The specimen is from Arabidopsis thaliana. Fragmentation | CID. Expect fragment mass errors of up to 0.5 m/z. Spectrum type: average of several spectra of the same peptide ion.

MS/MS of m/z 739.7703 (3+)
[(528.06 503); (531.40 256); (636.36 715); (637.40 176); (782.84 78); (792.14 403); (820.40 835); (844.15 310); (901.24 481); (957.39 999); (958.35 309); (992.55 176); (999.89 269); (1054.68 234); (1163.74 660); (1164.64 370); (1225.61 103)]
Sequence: [+304.2054]-IIFTNVGNPHALGQK[+304.2054]
Confidence: fairly confident
Formula: C87[13C]14H165N27[15N]2O26 | Calculated mass: 2216.2891 Da | Order not shown by the fragments: I1-I2, F3-V6, G7-N8, A11-L12, G13-K15
Peaks accounted for:
y3 636.36
y5 820.40
y6 957.39
y7 1054.68
y7^2 528.06
y9 1225.61
y13^2 844.15
b2 531.40
b6 992.55
b8 1163.74
y3 13C 637.40
y6 13C 958.35
b8 13C 1164.64